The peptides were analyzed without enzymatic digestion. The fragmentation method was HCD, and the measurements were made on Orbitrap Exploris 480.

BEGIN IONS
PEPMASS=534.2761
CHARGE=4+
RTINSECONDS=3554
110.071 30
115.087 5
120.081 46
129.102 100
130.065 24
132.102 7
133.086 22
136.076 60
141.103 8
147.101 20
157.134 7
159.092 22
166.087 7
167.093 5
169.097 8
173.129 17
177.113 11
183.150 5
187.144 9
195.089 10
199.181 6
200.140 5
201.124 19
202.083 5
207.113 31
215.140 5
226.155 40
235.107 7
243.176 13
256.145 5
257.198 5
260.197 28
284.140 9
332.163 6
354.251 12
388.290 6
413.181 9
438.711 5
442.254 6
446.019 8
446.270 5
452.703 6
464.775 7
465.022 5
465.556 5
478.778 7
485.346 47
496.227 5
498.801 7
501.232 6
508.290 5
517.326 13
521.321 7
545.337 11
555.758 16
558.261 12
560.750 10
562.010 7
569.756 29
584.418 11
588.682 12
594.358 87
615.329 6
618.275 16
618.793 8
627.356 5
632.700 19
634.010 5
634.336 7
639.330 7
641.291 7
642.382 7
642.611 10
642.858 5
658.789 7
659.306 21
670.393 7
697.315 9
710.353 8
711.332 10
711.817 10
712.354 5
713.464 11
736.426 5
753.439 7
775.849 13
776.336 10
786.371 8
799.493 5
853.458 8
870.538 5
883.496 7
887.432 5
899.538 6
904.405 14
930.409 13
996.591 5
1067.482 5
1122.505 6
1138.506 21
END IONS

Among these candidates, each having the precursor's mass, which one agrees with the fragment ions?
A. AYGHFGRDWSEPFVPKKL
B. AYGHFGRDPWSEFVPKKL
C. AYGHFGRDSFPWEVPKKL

C
The counts of b and y ions that match are 12 for A, 13 for B and 21 for C.

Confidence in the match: near certain, 99%
Assigned peaks: y1 (132.102) | y2 (260.197) | y3 (388.290) | y4 (485.346) | y4++ (243.176) | y5 (584.418) | y6 (713.464) | y7 (899.538) | y8 (996.591) | y8++ (498.801) | y14++ (853.458) | y16+++ (634.010) | b2 (235.107) | b8 (904.405) | b8++ (452.703) | b9++ (496.227) | b10 (1138.506) | b10++ (569.756) | b11++ (618.275) | b12++ (711.332) | b13++ (775.849) | b10-H2O++ (560.750) | a2 (207.113) | int. SFP (332.163) | int. PKK (354.251) | int. PWE (413.181) | Imm-H (110.071) | Imm-F (120.081) | Imm-Y (136.076) | Imm-W (159.092)